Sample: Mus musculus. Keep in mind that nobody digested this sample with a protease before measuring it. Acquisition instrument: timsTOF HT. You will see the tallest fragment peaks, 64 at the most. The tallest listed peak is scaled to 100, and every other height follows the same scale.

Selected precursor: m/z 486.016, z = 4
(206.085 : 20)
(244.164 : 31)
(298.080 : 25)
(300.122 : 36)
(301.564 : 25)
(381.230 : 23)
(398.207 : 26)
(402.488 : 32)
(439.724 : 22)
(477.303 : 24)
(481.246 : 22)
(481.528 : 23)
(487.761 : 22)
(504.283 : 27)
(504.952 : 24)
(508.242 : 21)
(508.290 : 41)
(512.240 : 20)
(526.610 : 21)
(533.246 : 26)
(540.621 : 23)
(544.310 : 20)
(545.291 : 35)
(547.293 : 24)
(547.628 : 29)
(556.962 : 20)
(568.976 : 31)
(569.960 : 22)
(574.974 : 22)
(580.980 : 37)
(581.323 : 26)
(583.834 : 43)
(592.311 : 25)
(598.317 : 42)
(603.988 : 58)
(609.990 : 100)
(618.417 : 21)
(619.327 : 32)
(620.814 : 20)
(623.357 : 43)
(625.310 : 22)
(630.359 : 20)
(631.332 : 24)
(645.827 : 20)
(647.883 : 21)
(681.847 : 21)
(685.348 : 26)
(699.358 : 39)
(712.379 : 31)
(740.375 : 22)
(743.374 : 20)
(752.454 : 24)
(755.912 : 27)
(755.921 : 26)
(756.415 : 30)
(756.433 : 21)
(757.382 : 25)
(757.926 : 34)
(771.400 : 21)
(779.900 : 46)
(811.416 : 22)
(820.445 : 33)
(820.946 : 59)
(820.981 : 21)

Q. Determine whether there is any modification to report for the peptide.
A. None.

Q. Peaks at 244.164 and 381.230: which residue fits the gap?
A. The gap comes to 137.066. The residue that fits is histidine (H), residue mass 137.059.

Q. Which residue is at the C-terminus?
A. That is lysine (K).

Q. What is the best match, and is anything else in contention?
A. LSTESEKSAKEKELHPK
Confidence: 99%
Other possibilities: nothing close

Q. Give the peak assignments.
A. 244.164 -> y2 +PK, 381.230 -> y3 +H, 623.357 -> y5 +EL, 583.834 -> y10++, 647.883 -> y11++ +K, 755.921 -> y13++ +SE, 504.283 -> y13+++, 820.445 -> y14++ +E, 547.293 -> y14+++, 580.980 -> y15+++ +T, 609.990 -> y16+++ +S, 757.382 -> b7-H2O, 508.290 -> internal-KELH, 547.628 -> y14+++ M+1, 820.946 -> y14++ M+1

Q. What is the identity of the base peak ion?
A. Peak at m/z 609.990, assigned y16+++: the last 16 residues (STESEKSAKEKELHPK), charge 3+.

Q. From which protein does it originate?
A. NADH dehydrogenase [ubiquinone] flavoprotein 3, mitochondrial (Ndufv3, Q8BK30), residues 35 to 51.